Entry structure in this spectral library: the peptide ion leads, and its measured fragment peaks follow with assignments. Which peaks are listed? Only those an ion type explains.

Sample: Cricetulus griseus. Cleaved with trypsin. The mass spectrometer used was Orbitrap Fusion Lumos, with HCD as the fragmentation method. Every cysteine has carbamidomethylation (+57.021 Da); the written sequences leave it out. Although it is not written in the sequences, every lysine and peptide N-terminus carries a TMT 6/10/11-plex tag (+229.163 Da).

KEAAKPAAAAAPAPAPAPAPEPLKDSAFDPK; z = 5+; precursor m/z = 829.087
141.102	18	PA-CO internal
169.097	27	PA internal
199.108	4	PE-CO internal
227.103	7	PE internal
230.170	18	intact tag
240.135	5	PAA internal
266.150	12	PAP internal
337.188	15	APAP internal
359.214	10	y(4)-H2O++
376.277	5	y(1)
395.193	3	PAPE internal
473.329	100	y(2)
485.649	4	b(8)+++
505.278	2	PAPAPA internal
509.328	10	b(9)+++
525.978	3	y(10)+++
533.007	19	b(10)+++
556.686	33	b(11)+++
568.403	2	PLK internal
587.429	2	b(1)
588.356	4	y(3)
601.344	4	y(12)+++
601.677	5	y(12)+++ 13C
608.406	12	b(5)++
612.716	13	b(13)+++
657.372	3	y(14)+++
683.392	2	y(8)++
683.431	4	PLKD internal
692.451	7	b(7)++
716.471	2	b(2)
727.970	14	b(8)++
735.425	4	y(4)
763.488	26	b(9)++
788.462	25	y(10)++
794.498	2	PEPLK internal
799.007	48	b(10)++
806.463	2	y(5)
834.526	69	b(11)++
858.546	2	b(4)
883.052	4	b(12)++
893.494	5	y(6)
901.510	23	y(12)++
909.526	3	PEPLKD internal
918.571	37	b(13)++
937.028	5	y(13)++
985.555	16	y(14)++
1002.615	10	b(15)++
1008.521	3	y(7)
1021.074	3	y(15)++
1069.600	4	y(16)++
1070.101	7	y(16)++ 13C
1215.803	6	b(5)
1575.918	2	y(10)
1597.004	3	b(10)
1668.042	4	b(11)
Estimated probability: 99%

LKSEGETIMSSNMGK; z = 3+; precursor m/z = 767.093
230.171	100	intact tag
315.260	7	a(1)
343.255	12	b(1)
376.277	31	y(1)
433.298	55	y(2)
458.800	14	b(4)++
487.309	10	b(5)++
551.830	73	b(6)++
564.339	26	y(3)
593.349	30	b(7)-H2O++
602.354	100	b(7)++
649.891	13	b(8)-H2O++
658.896	36	b(8)++
661.358	5	y(4)-NH3
678.381	19	y(4)
700.513	9	b(2)
724.416	17	b(9)++
758.928	9	b(10)-H2O++
765.414	29	y(5)
802.443	5	b(11)-H2O++
802.944	6	b(11)-H2O++ 13C
852.445	52	y(6)
868.470	5	b(12)++
916.591	7	b(4)
983.486	33	y(7)
1074.658	7	a(6)
1096.571	6	y(8)
1102.652	18	b(6)
1175.704	9	a(7)
1185.689	7	b(7)-H2O
1197.620	5	y(9)
1203.699	20	b(7)
1288.787	5	a(8)
1316.783	8	b(8)
Estimated probability: 99%